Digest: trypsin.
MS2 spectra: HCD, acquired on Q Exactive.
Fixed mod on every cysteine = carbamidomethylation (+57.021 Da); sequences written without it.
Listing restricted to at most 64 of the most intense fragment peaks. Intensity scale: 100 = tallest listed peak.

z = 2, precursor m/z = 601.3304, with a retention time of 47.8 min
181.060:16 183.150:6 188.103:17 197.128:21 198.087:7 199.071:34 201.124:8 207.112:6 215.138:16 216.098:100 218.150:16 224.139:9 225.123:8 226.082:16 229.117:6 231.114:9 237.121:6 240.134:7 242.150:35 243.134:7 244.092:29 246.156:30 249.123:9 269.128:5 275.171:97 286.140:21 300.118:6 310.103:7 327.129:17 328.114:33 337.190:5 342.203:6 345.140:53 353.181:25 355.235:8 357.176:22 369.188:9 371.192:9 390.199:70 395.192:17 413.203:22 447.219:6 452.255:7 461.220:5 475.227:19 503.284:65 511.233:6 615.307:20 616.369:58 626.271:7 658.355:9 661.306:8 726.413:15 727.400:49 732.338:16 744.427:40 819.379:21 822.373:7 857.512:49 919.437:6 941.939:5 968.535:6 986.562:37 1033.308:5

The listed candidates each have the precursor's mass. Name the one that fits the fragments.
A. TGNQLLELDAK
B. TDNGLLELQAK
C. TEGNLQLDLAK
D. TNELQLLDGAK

Option D: TNELQLLDGAK.

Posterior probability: 0.90
Ions assigned:
a2+: 188.10
b2-H2O+: 198.09
b2-NH3+: 199.07
y2-NH3+: 201.12
int EL-CO: 215.14
b2+: 216.10
y2+: 218.15
int EL-H2O: 225.12
int NE-H2O: 226.08
int LD: 229.12
int LQ: 242.15
int EL: 243.13
int NE: 244.09
y3+: 275.17
int LDG: 286.14
b3-H2O+: 327.13
b3-NH3+: 328.11
int LLD: 342.20
b3+: 345.14
int ELQ-H2O: 353.18
int LQL: 355.24
int NEL: 357.18
int ELQ: 371.19
y4+: 390.20
y5+: 503.28
y6+: 616.37
y7-H2O+: 726.41
y7-NH3+: 727.40
y7+: 744.43
y8+: 857.51
y9-H2O+: 968.54
y9+: 986.56